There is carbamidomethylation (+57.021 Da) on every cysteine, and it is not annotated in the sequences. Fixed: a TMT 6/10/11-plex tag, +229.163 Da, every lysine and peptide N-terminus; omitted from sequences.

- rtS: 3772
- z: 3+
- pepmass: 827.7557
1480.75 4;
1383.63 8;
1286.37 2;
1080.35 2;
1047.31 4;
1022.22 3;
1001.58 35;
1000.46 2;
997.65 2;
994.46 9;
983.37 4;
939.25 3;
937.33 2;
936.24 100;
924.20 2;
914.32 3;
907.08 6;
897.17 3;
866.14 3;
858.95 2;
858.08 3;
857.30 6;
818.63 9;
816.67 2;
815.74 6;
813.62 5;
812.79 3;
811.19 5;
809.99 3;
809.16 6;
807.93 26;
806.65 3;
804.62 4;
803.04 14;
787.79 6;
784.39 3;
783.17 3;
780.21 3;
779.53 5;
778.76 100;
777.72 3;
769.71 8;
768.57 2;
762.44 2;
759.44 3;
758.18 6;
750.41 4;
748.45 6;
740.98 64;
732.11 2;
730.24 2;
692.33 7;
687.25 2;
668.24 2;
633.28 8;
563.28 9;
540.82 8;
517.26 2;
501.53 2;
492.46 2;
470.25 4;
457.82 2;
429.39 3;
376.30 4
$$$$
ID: GSLAEAVGSPPPAAT[Phospho]PTPTPPTR [70%] / GSLAEAVGSPPPAATPTPT[Phospho]PPTR [20%] / GSLAEAVGSPPPAATPT[Phospho]PTPPTR [5%]
Protein match: Epsin-1 (EPN1, Q9Y6I3)
Position in protein: 446-468
Measured neutral mass: 2480.245 Da
Labelled peaks for the first candidate:
y4: 470.25
y6: 668.24
y9: 1047.31
y13: 1383.63
y14: 1480.75
y14 2+: 740.98
y16 2+: 812.79
b5: 687.25
b9: 1001.58
b15-H3PO4 2+: 759.44
b16-H3PO4 2+: 807.93
b18-H3PO4 2+: 907.08

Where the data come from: The sample was obtained from Homo sapiens. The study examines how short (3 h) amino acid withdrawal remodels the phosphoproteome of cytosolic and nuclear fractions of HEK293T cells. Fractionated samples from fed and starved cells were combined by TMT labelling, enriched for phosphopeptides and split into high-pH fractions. Proteins were subjected to digestion with trypsin. Spectra from Orbitrap Fusion Lumos, fragmentation method CID. Expect fragment mass errors of up to 0.5 m/z.